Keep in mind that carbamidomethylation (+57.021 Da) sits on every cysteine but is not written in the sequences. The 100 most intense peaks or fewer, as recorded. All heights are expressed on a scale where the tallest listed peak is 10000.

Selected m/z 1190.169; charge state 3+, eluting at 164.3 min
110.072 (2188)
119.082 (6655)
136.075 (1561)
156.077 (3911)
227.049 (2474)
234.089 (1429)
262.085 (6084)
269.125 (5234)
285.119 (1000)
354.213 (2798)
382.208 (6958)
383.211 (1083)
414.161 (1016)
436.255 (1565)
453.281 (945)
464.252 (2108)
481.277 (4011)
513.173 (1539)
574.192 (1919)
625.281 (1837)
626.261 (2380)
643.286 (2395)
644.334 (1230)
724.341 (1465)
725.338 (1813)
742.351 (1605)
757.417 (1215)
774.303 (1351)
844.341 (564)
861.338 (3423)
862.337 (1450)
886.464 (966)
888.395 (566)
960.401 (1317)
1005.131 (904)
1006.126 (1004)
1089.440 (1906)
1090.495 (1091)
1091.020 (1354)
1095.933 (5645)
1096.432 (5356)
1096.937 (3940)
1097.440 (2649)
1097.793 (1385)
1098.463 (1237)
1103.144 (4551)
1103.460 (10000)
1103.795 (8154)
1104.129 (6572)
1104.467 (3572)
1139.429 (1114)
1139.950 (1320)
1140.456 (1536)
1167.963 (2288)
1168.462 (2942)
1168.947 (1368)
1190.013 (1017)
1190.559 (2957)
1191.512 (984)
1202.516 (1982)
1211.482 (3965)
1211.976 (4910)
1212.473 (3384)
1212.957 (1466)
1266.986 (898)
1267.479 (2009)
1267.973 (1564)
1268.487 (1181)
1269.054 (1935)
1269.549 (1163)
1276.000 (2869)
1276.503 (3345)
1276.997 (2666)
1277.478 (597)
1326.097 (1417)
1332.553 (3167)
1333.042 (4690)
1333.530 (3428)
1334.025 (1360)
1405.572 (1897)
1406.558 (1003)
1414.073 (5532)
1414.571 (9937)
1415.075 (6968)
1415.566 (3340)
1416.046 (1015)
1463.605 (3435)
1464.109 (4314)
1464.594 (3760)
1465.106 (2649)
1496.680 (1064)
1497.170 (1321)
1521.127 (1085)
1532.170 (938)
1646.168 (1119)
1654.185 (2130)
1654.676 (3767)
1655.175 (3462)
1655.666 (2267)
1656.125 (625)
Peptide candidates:
#1 TCPGNLVYLESGSPCMDTCSHLEVSSLCEEH (prob. 99%)
Modifications: only the fixed ones; Formula: C145H226N40O55S5; Explained intensity: 61%; From protein: Mucin-2 (MUC2, Q02817); Protein positions: 294-324; Protein's organism: Homo sapiens; Measured neutral mass: 3567.485 Da; Order taken from the database: T1-C2, P3-L6, P14-D17, T18-H21, S26-L27
What each peak is: 110.07 Imm-H | 136.08 Imm-Y | 156.08 y1 | 234.09 a2 | 262.09 b2 | 269.13 int. PGN | 285.12 y2 | 382.21 int. PGNL | 383.21 int. PGNL iso1 | 414.16 y3 | 481.28 int. PGNLV | 513.17 b5-NH3 | 574.19 y4 | 625.28 b6-H2O | 626.26 b6-NH3 | 643.29 b6 | 724.34 b7-H2O | 725.34 b7-NH3 | 742.35 b7 | 774.30 y6 | 844.34 y14++ | 861.34 y7 | 862.34 y7 iso1 | 888.40 b8-NH3 | 960.40 y8 | 1089.44 y9 | 1095.93 y18++ | 1096.43 y18++ iso1 | 1096.94 y18++ iso2 | 1097.44 y18++ iso3 | 1139.43 y19++ | 1167.96 y20++ | 1168.46 y20++ iso1 | 1202.52 y10 | 1211.48 y21++ | 1211.98 y21++ iso1 | 1212.47 y21++ iso2 | 1266.99 y22-H2O++ | 1267.48 y22-H2O++ iso1 | 1267.97 y22-H2O++ iso2 | 1276.00 y22++ | 1276.50 y22++ iso1 | 1277.00 y22++ iso2 | 1332.55 y23++ | 1414.07 y24++ | 1414.57 y24++ iso1 | 1415.08 y24++ iso2 | 1415.57 y24++ iso3 | 1463.61 y25++ | 1464.11 y25++ iso1 | 1654.19 y29++ | 1654.68 y29++ iso1 | 1655.18 y29++ iso2 | 1655.67 y29++ iso3

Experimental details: Organism: Homo sapiens. Conditions of this sample: material: colorectal tissue, microdissected cells (FFPE); clinical group: adenoma. Fragmentation method: HCD.